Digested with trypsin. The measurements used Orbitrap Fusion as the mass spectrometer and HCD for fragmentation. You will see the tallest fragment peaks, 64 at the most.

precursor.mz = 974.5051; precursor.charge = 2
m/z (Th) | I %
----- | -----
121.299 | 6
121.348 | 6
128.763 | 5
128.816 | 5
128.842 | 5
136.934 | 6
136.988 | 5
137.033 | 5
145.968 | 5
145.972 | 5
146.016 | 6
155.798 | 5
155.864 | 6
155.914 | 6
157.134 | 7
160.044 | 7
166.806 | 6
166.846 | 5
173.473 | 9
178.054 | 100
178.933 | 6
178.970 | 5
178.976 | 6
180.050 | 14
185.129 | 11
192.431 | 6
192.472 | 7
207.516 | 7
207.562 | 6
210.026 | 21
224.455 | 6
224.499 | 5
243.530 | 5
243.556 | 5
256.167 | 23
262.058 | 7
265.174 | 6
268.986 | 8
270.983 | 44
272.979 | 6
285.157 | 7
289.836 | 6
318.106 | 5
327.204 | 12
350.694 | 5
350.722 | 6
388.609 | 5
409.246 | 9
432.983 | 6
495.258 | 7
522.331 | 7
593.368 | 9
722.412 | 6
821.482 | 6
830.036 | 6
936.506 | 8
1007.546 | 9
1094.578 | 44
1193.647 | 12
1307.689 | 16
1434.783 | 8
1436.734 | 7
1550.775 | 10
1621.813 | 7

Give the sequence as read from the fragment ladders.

Given a precursor m/z of 974.5051 and a charge of 2+, the neutral mass equals 1946.996 Da.

Reading from the C-terminal end, the y series starts at water plus a proton (19.018):
y 409.246: +390.228 = a gap (residues unknown)
y 522.331: +113.085 = L/I
y 593.368: +71.037 = A
y 722.412: +129.044 = E
y 821.482: +99.070 = V
y 936.506: +115.024 = D
y 1007.546: +71.040 = A
y 1094.578: +87.032 = S
y 1193.647: +99.069 = V
y 1307.689: +114.042 = N
y 1436.734: +129.045 = E
y 1550.775: +114.041 = N
y 1621.813: +71.038 = A
From the final y ion to the whole peptide (MH+): 326.19 = a gap (residues unknown)

Reading the b ions from the N-terminus, with a proton (1.007) as the start:
b2 185.129: +184.122 = a mass that would fit A + L/I
b3 256.167: +71.038 = A
b4 327.204: +71.037 = A

Reading, N- to C-terminus: (184.122 Da)AAANENVSADVEAL(390.228 Da) (unresolved stretches are given as masses). Leu and Ile weigh the same, so both are written L.

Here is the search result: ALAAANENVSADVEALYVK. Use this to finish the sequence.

184.122 Da is AL, whose residues add up to 184.121.
390.228 Da is YVK, whose residues add up to 390.227.
Its calculated mass is 1946.995 Da, and the precursor gives 1946.996.

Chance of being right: 0.99
Peak identities: 157.134 = a2, 185.129 = b2, 256.167 = b3, 327.204 = b4, 409.246 = y3, 495.258 = b6-NH3, 522.331 = y4, 593.368 = y5, 722.412 = y6, 821.482 = y7, 936.506 = y8, 1007.546 = y9, 1094.578 = y10, 1193.647 = y11, 1307.689 = y12, 1436.734 = y13, 1550.775 = y14, 1621.813 = y15